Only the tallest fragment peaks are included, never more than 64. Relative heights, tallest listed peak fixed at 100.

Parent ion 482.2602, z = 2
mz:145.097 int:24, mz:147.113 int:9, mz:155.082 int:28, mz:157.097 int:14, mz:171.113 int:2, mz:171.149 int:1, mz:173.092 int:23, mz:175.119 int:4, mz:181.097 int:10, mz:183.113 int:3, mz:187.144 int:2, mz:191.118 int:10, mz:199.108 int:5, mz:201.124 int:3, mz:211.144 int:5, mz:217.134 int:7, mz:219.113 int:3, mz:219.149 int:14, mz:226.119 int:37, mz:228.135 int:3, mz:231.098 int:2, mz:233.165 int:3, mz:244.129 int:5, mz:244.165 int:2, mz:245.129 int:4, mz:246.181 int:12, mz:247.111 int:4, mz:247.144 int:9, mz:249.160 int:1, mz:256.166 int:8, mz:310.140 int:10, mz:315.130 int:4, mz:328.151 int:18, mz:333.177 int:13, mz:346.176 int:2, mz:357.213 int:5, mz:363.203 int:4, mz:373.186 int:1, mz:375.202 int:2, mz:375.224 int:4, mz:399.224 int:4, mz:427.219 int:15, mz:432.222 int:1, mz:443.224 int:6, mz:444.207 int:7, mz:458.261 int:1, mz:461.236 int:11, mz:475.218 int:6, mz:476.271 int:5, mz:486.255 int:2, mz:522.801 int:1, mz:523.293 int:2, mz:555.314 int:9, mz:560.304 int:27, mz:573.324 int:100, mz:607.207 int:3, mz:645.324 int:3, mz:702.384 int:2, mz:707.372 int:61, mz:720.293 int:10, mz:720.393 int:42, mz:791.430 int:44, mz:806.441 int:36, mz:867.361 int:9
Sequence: ATAFPTEVK
Conf.: secure, 99%
PTMs: none; Calculated mass: 962.5073 Da; Share of listed intensity explained: 61%; Bond coverage: 7 of 8; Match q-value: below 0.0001; Protein match: Dedicator of cytokinesis protein 11 (Dock11, A2AF47); Taxon: Mus musculus; Order not shown by the fragments: A1-T2
What each peak is:
147.113: y1
246.181: y2
375.224: y3
476.271: y4
573.324: y5
720.393: y6
791.430: y7
173.092: b2
244.129: b3
357.213: y3-H2O
458.261: y4-H2O
555.314: y5-H2O
702.384: y6-H2O
155.082: b2-H2O
226.119: b3-H2O
373.186: b4-H2O
145.097: a2
171.113: int. PT-CO
181.097: int. PT-H2O
191.118: int. AF-CO
199.108: int. PT
217.134: int. FP-CO
219.113: int. AF
231.098: int. TE
245.129: int. FP
310.140: int. PTE-H2O
328.151: int. PTE
346.176: int. FPT
427.219: int. PTEV
475.218: int. FPTE

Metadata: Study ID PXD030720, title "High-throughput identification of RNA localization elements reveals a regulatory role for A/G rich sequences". The sample was prepared from Mus musculus. The protease used was trypsin. The instrument used was Q Exactive HF. These are deconvoluted peaks, so an ion of higher charge, the precursor included, can appear at its 1+ m/z.